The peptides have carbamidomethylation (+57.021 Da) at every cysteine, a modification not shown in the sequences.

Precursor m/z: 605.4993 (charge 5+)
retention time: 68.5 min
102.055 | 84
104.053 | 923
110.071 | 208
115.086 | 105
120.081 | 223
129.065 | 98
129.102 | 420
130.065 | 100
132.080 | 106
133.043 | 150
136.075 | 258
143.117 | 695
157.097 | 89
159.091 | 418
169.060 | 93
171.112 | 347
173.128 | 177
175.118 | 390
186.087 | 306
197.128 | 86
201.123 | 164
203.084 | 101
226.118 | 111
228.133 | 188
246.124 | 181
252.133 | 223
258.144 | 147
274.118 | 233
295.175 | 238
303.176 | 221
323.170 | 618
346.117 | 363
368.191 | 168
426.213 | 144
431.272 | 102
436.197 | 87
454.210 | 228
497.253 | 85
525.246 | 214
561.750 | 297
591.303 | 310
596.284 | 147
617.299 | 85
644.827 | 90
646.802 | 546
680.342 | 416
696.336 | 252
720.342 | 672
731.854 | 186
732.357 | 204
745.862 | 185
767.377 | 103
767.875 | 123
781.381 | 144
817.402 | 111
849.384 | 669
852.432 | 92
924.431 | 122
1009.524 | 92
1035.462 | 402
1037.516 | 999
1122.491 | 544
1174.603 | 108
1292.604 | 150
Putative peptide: GQCIKEAHLPPGAMAAVGLSWEECKQR
P(correct): 0.99
Mass error: +0.8 ppm
Explained intensity: 87%
Protein: Fatty acid synthase (FASN, P49327)
Precursor neutral mass: 3022.460 Da
Order not shown by the fragments: G1-Q2, I4-H8, P10-G12, G18-L19
Explained peaks:
102.055 | 84 [imm. E]
104.053 | 923 [imm. M]
110.071 | 208 [imm. H]
115.086 | 105 [unassigned]
120.081 | 223 [unassigned]
129.065 | 98 [int(GA)]
129.102 | 420 [int(VG-CO)]
130.065 | 100 [unassigned]
132.080 | 106 [unassigned]
133.043 | 150 [imm. C(cam)]
136.075 | 258 [unassigned]
143.117 | 695 [int(AV-CO)]
157.097 | 89 [int(VG)]
159.091 | 418 [imm. W]
169.060 | 93 [b2-NH3]
171.112 | 347 [int(AV)]
173.128 | 177 [int(LS-CO)]
175.118 | 390 [y1]
186.087 | 306 [b2]
197.128 | 86 [unassigned]
201.123 | 164 [int(LS)]
203.084 | 101 [int(AM)]
226.118 | 111 [int(PGA)]
228.133 | 188 [int(AVG)]
246.124 | 181 [int(CI-CO)]
252.133 | 223 [int(PPG)]
258.144 | 147 [int(KE)]
274.118 | 233 [int(CI)]
295.175 | 238 [unassigned]
303.176 | 221 [y2]
323.170 | 618 [int(PPGA)]
346.117 | 363 [b3]
368.191 | 168 [unassigned]
426.213 | 144 [unassigned]
431.272 | 102 [y3]
436.197 | 87 [unassigned]
454.210 | 228 [b8-NH3++]
497.253 | 85 [unassigned]
525.246 | 214 [int(PPGAMA)]
561.750 | 297 [y8++]
591.303 | 310 [y4]
596.284 | 147 [unassigned]
617.299 | 85 [unassigned]
644.827 | 90 [b12++]
646.802 | 546 [y10++]
680.342 | 416 [b13++]
696.336 | 252 [y11++]
720.342 | 672 [y5]
731.854 | 186 [y12++]
732.357 | 204 [y12++ isotope]
745.862 | 185 [b14++]
767.377 | 103 [y13++]
767.875 | 123 [y13++ isotope]
781.381 | 144 [b15++]
817.402 | 111 [unassigned]
849.384 | 669 [y6]
852.432 | 92 [unassigned]
924.431 | 122 [b8]
1009.524 | 92 [a9]
1035.462 | 402 [y7]
1037.516 | 999 [b9]
1122.491 | 544 [y8]
1174.603 | 108 [unassigned]
1292.604 | 150 [y10]

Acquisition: The specimen is from Homo sapiens. Recorded for this sample: strain: HEK293T; material: cells, streptavidin pull-down of biotinylated proteins; treatment: biotin; dose: 500 µM biotin; time: 3 h biotin labelling; medium: DMEM with 10% fetal bovine serum. Enzymatic digestion was performed using trypsin. The measurements used LTQ Orbitrap Velos as the mass spectrometer and HCD for fragmentation.